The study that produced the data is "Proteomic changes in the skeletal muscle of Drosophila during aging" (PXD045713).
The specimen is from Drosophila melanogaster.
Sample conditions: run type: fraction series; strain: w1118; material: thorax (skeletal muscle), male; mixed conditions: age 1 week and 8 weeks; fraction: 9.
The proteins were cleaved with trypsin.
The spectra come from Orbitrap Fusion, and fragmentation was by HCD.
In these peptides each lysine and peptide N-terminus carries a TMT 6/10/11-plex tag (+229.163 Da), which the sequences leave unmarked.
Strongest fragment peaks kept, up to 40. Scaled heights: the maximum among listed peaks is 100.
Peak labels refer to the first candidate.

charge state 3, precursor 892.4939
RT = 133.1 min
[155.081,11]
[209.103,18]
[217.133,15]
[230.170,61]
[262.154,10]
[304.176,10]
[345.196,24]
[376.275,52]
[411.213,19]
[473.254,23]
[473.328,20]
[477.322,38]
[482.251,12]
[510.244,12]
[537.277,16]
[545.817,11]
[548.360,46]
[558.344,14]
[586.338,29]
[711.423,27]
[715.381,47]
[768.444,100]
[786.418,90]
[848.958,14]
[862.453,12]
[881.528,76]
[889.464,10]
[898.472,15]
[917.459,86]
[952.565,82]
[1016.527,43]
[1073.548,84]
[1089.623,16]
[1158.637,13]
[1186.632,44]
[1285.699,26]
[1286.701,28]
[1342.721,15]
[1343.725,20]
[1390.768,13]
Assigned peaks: internal GP = 155.081, internal HA = 209.103, cleaved tag = 230.170, b1 = 345.196, y1 = 376.275, b2 = 473.254, y2 = 477.322, y3 = 548.360, a3 = 558.344, b3 = 586.338, y4 = 711.423, b4 = 715.381, y5 = 768.444, b5 = 786.418, b14 2+ = 862.453, y6 = 881.528, b15-NH3 2+ = 889.464, b6 = 917.459, y7 = 952.565, b7 = 1016.527, b8 = 1073.548, y8 = 1089.623, a9 = 1158.637, b9 = 1186.632, b10 = 1285.699, b10 isotope = 1286.701, b11 = 1342.721, b11 isotope = 1343.725, y11 = 1390.768
Peptide call: DQLEAMVGLVGPFHALGYATK
Probability: 99%
Chemical formula: C117[13C]8H197N27[15N]2O33S | Monoisotopic mass: 2674.4558 Da | Error: +1.5 ppm | Share of listed intensity explained: 88% | Bonds covered: 19 of 20 | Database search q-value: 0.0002 | Precursor neutral mass: 2674.460 Da